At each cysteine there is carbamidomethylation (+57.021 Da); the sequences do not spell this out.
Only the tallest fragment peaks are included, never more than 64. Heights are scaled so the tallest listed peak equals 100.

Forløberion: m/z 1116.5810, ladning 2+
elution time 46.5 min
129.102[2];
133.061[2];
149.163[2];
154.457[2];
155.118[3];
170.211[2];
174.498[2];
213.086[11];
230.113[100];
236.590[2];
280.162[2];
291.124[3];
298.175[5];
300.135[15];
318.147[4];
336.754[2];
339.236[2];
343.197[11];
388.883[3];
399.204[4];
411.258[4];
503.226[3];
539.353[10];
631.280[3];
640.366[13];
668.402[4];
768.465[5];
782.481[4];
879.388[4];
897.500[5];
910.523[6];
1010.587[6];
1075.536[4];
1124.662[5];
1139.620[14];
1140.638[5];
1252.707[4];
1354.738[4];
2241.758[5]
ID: VMSVGQNYTIELEKPVTLPN
Estimated probability: 0.99
Modifications: none; Theoretical neutral mass: 2231.1508 Da; Mass error: -1.5 ppm; Organism: Homo sapiens; Precursor neutral mass: 2231.147 Da; Residues whose order the peaks leave open: V1-S3, V4-T9, P15-T17
What each peak is: {"y(1)": 133.061, "y(2)": 230.113, "y(3)": 343.197, "y(6)": 640.366, "y(7)": 768.465, "y(8)": 897.500, "y(9)": 1010.587, "y(10)": 1139.620, "y(11)": 1252.707, "b(3)": 318.147, "y(2)-NH3": 213.086, "b(3)-H2O": 300.135, "b(4)-H2O": 399.204, "b(10)-H2O": 1075.536, "internal-PVT": 298.175, "internal-PVTL": 411.258}

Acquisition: The material is from Homo sapiens. Fragmentation used: HCD.